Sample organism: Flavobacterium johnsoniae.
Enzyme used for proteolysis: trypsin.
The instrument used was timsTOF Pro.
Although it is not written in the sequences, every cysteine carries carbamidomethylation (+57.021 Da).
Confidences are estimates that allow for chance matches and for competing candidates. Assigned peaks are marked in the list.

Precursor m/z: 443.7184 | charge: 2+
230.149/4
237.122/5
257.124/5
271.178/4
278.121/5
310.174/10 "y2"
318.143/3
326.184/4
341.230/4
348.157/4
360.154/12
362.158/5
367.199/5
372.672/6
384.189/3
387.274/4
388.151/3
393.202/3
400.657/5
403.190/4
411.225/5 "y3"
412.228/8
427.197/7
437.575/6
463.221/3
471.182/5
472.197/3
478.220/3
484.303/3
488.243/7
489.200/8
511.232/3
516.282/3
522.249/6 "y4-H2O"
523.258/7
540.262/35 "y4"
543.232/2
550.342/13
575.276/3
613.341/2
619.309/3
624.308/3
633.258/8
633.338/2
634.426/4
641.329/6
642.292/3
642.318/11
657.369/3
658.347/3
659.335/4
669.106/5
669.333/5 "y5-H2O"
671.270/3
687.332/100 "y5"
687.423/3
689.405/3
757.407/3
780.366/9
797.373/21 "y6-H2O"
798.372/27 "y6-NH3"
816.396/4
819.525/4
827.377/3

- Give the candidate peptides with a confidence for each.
  AQFETYK [0.95]

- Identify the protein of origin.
  Polyphosphate kinase (ppk, A0A1M5IBI1), residues 669 to 675.

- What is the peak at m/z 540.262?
  At m/z 540.262: y4, corresponding to the last 4 residues (ETYK), charge 1+.